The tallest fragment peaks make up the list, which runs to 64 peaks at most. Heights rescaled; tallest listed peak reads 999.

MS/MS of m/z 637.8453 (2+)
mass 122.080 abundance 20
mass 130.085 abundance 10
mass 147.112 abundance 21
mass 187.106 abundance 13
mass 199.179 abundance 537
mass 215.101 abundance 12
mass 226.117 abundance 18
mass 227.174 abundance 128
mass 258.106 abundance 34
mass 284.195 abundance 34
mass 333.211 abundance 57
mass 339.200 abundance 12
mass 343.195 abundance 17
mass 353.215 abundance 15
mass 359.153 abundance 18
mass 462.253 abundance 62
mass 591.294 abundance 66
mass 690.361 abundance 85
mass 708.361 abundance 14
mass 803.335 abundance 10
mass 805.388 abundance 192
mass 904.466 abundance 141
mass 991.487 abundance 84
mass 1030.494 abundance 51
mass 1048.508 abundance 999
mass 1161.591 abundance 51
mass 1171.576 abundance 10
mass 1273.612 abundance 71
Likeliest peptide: LIGSVDVEESVK, probability 99%
Molecular formula: C55H95N13O21 | Share of listed intensity explained: 88% | Bonds covered: 9 of 11 | Measured neutral mass: 1273.676 Da | Stretches of unproven order: S4-V5, S10-V11
Ions assigned: y1-NH3+ (130.085) | y1+ (147.112) | int. SV (187.106) | a2+ (199.179) | int. VD (215.101) | b2+ (227.174) | b3+ (284.195) | y3+ (333.211) | b4-H2O+ (353.215) | int. GSVD (359.153) | y4+ (462.253) | y5+ (591.294) | y6+ (690.361) | y7+ (805.388) | y9+ (991.487) | y10-H2O+ (1030.494) | y10+ (1048.508) | y11+ (1161.591)

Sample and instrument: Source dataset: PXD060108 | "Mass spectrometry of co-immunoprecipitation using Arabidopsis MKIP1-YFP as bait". Species sampled: Arabidopsis thaliana. Recorded for this sample: strain: Col-0; extract: anti-YFP co-immunoprecipitate. Peptides were generated by digestion with trypsin. Acquisition instrument: Q Exactive. The peak lists were processed by MaxQuant, which moves fragments of known charge to their 1+ m/z.